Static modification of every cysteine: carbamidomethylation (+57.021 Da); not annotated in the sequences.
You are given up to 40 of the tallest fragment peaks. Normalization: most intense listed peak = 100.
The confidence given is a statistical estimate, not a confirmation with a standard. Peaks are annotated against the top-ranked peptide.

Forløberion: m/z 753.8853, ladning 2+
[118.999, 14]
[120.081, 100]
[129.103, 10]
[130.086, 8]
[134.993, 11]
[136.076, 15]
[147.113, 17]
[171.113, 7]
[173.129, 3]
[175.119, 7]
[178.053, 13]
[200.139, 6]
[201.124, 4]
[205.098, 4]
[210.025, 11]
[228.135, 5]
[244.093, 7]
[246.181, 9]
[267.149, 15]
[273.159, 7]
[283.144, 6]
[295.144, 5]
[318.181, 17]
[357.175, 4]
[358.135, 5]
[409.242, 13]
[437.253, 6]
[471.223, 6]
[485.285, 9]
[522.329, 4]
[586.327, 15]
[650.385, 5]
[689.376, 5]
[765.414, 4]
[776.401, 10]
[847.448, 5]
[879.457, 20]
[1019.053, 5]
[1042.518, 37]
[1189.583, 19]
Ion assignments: {"147.113": "y1", "246.181": "y2", "409.242": "y3", "522.329": "y4", "650.385": "y5", "765.414": "y6", "879.457": "y7", "1042.518": "y8", "1189.583": "y9", "171.113": "b2", "318.181": "b3", "129.103": "y1-H2O", "130.086": "y1-NH3", "205.098": "GF internal", "244.093": "DQ internal", "267.149": "FF-CO internal", "295.144": "FF internal", "357.175": "DQL internal", "358.135": "NDQ internal", "471.223": "NDQL internal", "120.081": "immonium F", "136.076": "immonium Y"}
Plausible peptides: {"LGFFYNDQLYVK": 0.99}
Modifications: none | Elemental formula: C74H103N15O19 | Mass error: +0.4 ppm | Explained intensity: 70% | Bonds covered: 10 of 11 | Source protein: 26S proteasome regulatory subunit RPN7 (RPN7, Q06103) | Residues: 177-188 | Taxon: Saccharomyces cerevisiae | Precursor neutral mass: 1505.756 Da | Order taken from the database: L1-G2

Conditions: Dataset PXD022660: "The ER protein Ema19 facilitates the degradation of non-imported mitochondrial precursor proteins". The study's record names Chlamydomonas reinhardtii and Saccharomyces cerevisiae. Sample conditions: material: cell lysate; medium: full medium with 2% glucose; extract: GFP-Trap co-immunoprecipitation, on-bead tryptic digest. Proteolysis: trypsin. The peptides were measured on Q Exactive HF. The peak lists were processed by MaxQuant, which moves fragments of known charge to their 1+ m/z.